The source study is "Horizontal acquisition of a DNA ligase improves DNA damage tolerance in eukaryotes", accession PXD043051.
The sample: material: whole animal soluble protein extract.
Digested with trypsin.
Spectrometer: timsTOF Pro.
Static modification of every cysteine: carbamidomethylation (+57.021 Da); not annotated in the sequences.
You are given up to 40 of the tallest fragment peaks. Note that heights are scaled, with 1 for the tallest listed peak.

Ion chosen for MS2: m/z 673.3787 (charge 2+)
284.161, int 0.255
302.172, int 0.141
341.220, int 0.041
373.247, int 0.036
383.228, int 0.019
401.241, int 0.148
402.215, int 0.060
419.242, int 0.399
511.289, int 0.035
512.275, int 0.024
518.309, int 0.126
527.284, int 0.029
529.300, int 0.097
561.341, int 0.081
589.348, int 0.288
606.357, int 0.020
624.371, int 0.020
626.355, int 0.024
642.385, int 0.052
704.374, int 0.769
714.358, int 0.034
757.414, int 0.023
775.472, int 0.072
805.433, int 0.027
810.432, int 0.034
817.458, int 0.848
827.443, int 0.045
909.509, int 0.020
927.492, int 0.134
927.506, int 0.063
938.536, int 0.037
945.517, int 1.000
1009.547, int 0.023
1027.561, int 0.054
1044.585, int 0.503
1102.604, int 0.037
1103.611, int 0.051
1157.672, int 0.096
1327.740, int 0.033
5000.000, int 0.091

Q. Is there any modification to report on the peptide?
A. Modifications to report: none.

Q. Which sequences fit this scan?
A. STIVQIDAVPFR (prob. 99%)

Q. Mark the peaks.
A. y8 = 945.517, y7 = 817.458, y6 = 704.374, y9 = 1044.585, y3 = 419.242, y5 = 589.348, b3-18 = 284.161, b4 = 401.241, b3 = 302.172, y4 = 518.309, b5 = 529.300, y10 = 1157.672, y3-17 = 402.215, y9-17 = 1027.561, b6 = 642.385, int. IVQ = 341.220, a4 = 373.247, b5-18 = 511.289, b8-18 = 810.432, b5-17 = 512.275, b7 = 757.414, b9-18 = 909.509, b6-18 = 624.371, b4-18 = 383.228

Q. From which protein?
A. 40S ribosomal protein S8 (EDS130_LOCUS31768, A0A815FG25, Adineta ricciae), residues 99 to 110 (not unique: other genes encoding it, 7).

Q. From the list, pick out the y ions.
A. y3, y4, y5, y6, y7, y8, y9 and y10.

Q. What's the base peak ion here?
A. The peak at m/z 945.517 belongs to y8, i.e. the last 8 residues (QIDAVPFR), charge 1+.

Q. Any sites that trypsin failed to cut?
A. The peptide contains none.